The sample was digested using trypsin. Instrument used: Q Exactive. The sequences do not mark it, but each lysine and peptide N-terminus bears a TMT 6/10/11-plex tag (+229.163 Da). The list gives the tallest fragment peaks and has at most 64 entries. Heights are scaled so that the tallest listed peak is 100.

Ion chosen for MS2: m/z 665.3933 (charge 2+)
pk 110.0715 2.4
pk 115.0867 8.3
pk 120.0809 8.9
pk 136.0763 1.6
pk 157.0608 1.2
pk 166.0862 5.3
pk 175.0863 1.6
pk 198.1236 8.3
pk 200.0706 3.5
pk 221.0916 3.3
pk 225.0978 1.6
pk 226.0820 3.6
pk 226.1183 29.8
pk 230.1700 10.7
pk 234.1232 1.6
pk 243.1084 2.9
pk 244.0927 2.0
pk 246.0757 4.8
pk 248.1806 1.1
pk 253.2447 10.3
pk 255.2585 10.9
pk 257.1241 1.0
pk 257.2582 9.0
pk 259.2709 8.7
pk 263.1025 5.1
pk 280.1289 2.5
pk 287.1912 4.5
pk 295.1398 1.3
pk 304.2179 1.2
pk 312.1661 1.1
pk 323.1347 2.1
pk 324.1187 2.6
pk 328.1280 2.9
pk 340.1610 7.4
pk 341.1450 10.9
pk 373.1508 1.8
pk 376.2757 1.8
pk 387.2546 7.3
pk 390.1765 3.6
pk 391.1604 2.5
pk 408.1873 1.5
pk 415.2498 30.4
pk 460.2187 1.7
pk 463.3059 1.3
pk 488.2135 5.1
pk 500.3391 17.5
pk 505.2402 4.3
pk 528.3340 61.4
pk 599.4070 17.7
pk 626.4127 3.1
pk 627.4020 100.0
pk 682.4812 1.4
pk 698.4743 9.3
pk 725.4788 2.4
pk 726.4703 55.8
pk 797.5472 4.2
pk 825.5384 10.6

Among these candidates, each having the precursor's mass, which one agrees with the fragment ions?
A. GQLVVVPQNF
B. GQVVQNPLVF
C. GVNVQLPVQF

A, namely GQLVVVPQNF. Count of matched b and y ions: 10 for A, 3 for B and 2 for C.

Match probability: 99%
Assignments: 120.0809 is Imm-F | 166.0862 is y1 | 198.1236 is int(PQ-CO) | 226.1183 is int(PQ) | 230.1700 is whole tag | 243.1084 is int(QN) | 263.1025 is y2-NH3 | 280.1289 is y2 | 287.1912 is b1 | 340.1610 is int(PQN) | 387.2546 is a2 | 390.1765 is y3-H2O | 391.1604 is y3-NH3 | 408.1873 is y3 | 415.2498 is b2 | 488.2135 is y4-NH3 | 500.3391 is a3 | 505.2402 is y4 | 528.3340 is b3 | 599.4070 is a4 | 627.4020 is b4 | 698.4743 is a5 | 726.4703 is b5 | 797.5472 is a6 | 825.5384 is b6